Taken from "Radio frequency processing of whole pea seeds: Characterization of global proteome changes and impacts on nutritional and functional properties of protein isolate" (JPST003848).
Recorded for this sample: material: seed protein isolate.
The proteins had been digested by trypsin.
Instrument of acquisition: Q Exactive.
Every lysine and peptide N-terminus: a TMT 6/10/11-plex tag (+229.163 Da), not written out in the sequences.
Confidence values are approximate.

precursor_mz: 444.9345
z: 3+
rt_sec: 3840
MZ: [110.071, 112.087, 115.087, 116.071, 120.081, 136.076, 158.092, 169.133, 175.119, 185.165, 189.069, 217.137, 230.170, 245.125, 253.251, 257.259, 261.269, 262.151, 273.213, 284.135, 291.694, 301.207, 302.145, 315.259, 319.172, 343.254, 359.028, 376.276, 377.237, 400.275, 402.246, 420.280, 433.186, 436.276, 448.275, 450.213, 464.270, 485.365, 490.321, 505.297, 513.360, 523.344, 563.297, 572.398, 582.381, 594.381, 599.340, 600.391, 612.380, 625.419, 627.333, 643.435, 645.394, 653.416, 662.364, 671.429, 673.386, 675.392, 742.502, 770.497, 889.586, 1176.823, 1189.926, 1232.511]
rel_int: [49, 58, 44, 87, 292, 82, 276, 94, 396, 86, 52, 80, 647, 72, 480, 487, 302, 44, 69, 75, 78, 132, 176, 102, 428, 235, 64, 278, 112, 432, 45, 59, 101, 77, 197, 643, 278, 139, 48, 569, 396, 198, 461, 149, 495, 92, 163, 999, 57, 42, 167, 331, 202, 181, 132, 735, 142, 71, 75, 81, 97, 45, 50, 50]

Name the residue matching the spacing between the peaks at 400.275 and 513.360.
Subtraction gives 113.085, which matches the residue mass of leucine or isoleucine (L/I) (113.084).

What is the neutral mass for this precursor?
Applying (m/z − 1.00728) × 3 yields 1331.782 Da.

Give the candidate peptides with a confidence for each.
LGLSAVIMGSR - confident, 99%

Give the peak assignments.
600.391 → b4
671.429 → b5
230.170 → whole tag
450.213 → y4
582.381 → b4-H2O
563.297 → y5
400.275 → b2
319.172 → y3
513.360 → b3
175.119 → y1
643.435 → a5
158.092 → y1-NH3
343.254 → b1
653.416 → b5-H2O
302.145 → y3-NH3
572.398 → a4
485.365 → a3
662.364 → y6
315.259 → a1
433.186 → y4-NH3
770.497 → b6
742.502 → a6
245.125 → y2-NH3
112.087 → immonium R-NH3
189.069 → int(MG)
262.151 → y2

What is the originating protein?
Universal stress protein phos34 (KIW84_044052, A0A9D5ASI6, Pisum sativum), residues 172 to 182 (not unique: other genes encoding it, 1).

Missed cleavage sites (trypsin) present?
Zero missed sites.